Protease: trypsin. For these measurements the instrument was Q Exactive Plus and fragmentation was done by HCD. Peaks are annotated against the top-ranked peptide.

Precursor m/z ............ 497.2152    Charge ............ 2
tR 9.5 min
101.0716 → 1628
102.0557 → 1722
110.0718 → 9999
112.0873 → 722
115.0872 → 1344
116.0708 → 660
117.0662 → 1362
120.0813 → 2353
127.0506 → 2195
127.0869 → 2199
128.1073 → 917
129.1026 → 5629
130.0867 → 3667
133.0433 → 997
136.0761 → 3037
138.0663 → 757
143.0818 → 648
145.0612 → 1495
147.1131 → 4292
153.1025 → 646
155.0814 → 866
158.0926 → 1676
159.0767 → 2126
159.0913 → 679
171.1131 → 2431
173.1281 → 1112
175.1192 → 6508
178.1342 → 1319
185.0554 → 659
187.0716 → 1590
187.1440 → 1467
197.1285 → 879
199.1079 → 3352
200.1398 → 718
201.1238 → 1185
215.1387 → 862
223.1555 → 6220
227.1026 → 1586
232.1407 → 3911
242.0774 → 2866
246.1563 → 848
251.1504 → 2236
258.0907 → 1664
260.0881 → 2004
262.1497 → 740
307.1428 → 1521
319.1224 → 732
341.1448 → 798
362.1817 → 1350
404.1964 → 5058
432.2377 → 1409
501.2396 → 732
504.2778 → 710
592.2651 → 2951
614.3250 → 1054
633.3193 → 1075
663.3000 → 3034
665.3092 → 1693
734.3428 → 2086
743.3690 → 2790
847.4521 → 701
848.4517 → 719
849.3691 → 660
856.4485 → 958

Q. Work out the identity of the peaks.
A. {"175.12": "y1", "246.16": "y2", "432.24": "y3", "592.27": "y4", "663.30": "y5", "734.34": "y6", "849.37": "y7", "145.06": "b2", "260.09": "b3", "158.09": "y1-NH3", "127.05": "b2-H2O", "242.08": "b3-H2O", "117.07": "a2", "112.09": "imm(R-NH3)", "133.04": "imm(C(cam))", "159.09": "imm(W)"}

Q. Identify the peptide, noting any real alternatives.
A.
#1 GSDAAC[+57.0215]WAR (99%)